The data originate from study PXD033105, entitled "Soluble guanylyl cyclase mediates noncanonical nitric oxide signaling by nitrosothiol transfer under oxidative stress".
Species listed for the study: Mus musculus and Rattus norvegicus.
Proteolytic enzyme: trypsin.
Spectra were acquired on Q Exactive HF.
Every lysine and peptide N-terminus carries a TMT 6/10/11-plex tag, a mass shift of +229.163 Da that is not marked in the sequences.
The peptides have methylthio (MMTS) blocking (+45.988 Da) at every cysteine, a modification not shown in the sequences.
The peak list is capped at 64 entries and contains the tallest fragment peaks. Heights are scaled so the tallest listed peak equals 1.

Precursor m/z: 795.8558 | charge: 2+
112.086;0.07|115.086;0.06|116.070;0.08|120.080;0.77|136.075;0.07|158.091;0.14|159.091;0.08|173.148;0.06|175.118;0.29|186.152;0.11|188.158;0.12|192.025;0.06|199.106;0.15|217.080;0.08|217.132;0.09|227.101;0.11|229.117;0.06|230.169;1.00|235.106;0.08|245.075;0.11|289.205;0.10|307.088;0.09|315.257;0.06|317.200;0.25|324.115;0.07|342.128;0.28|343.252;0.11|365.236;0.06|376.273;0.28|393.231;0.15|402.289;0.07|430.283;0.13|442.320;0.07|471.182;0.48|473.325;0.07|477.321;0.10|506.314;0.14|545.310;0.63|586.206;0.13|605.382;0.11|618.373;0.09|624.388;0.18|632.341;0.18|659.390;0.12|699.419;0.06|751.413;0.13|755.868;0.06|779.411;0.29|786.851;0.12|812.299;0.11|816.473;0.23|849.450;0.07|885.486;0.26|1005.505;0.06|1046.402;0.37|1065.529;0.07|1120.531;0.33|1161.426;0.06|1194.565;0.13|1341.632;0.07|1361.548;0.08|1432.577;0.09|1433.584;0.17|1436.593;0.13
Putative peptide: SLDSFPEDFCR [firm, 99%]
Chemical formula: C66[13C]4H104N15[15N]O22S2 | Calculated mass: 1589.7057 Da | Explained intensity: 64% | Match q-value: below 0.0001
Peak identities:
112.086;0.07 (imm. R-NH3)|115.086;0.06 (unknown)|116.070;0.08 (unknown)|120.080;0.77 (imm. F)|136.075;0.07 (unknown)|158.091;0.14 (y1-NH3)|159.091;0.08 (unknown)|173.148;0.06 (unknown)|175.118;0.29 (y1)|186.152;0.11 (unknown)|188.158;0.12 (unknown)|192.025;0.06 (unknown)|199.106;0.15 (int PE-CO)|217.080;0.08 (int ED-CO)|217.132;0.09 (unknown)|227.101;0.11 (int PE)|229.117;0.06 (int LD)|230.169;1.00 (tag ion)|235.106;0.08 (int SF)|245.075;0.11 (int ED)|289.205;0.10 (a1)|307.088;0.09 (y2-NH3)|315.257;0.06 (unknown)|317.200;0.25 (b1)|324.115;0.07 (y2)|342.128;0.28 (int PED)|343.252;0.11 (unknown)|365.236;0.06 (unknown)|376.273;0.28 (unknown)|393.231;0.15 (unknown)|402.289;0.07 (a2)|430.283;0.13 (b2)|442.320;0.07 (unknown)|471.182;0.48 (y3)|473.325;0.07 (unknown)|477.321;0.10 (unknown)|506.314;0.14 (unknown)|545.310;0.63 (b3)|586.206;0.13 (y4)|605.382;0.11 (unknown)|618.373;0.09 (unknown)|624.388;0.18 (unknown)|632.341;0.18 (b4)|659.390;0.12 (unknown)|699.419;0.06 (unknown)|751.413;0.13 (a5)|755.868;0.06 (unknown)|779.411;0.29 (b5)|786.851;0.12 (precursor-H2O++)|812.299;0.11 (y6)|816.473;0.23 (unknown)|849.450;0.07 (unknown)|885.486;0.26 (unknown)|1005.505;0.06 (b7)|1046.402;0.37 (y8)|1065.529;0.07 (unknown)|1120.531;0.33 (b8)|1161.426;0.06 (y9)|1194.565;0.13 (unknown)|1341.632;0.07 (unknown)|1361.548;0.08 (unknown)|1432.577;0.09 (unknown)|1433.584;0.17 (unknown)|1436.593;0.13 (unknown)